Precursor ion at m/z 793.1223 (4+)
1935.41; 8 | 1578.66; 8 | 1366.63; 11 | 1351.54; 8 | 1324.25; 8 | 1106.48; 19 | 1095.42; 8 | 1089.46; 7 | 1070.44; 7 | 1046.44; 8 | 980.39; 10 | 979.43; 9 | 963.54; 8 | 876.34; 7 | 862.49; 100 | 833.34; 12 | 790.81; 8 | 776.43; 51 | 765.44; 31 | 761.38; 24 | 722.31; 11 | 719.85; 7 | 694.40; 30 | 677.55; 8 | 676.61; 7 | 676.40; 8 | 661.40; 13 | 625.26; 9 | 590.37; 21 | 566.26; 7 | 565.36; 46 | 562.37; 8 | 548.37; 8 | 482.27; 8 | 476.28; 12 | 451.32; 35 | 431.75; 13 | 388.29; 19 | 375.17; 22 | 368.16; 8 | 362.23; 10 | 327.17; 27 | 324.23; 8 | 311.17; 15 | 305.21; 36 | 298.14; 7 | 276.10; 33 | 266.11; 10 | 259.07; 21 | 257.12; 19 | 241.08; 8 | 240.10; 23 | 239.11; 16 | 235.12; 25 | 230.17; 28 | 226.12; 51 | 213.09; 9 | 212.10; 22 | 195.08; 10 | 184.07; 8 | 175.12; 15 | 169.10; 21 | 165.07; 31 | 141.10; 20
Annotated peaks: 451.32 y1; 565.36 y2; 694.40 y3; 765.44 y4; 862.49 y5; 431.75 y5++; 963.54 y6; 482.27 y6++; 276.10 b2; 375.17 b3; 876.34 b7; 676.40 y3-H2O; 212.10 b2-CH4SO; 259.07 b2-NH3; 311.17 b3-CH4SO; 790.81 b13-NH3++; 298.14 int. PAE; 327.17 int. PQT; 368.16 int. HTE; 722.31 int. PHTEEQ; 305.21 cleaved tag
Ranking:
  M[Oxidation]QVDQEEPHTEEQQQQPQTPAENK[TMTpro] 0.90
Elemental formula: C124[13C]7H206N36[15N]2O51S | Precursor error: +0.3 ppm | Backbone bonds with an ion: 9 of 23 | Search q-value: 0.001 | Source protein: Heat shock 70 kDa protein 4 (Hspa4, Q61316) | Position in protein: 522-545 | Organism: Mus musculus | Precursor neutral mass: 3168.460 Da

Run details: The sample analysed here came from Mus musculus. Conditions of this sample: material: chondrocytes; extract: total protein (unenriched); fraction: 10. Enzyme used for proteolysis: trypsin. Recorded on Orbitrap Fusion Lumos.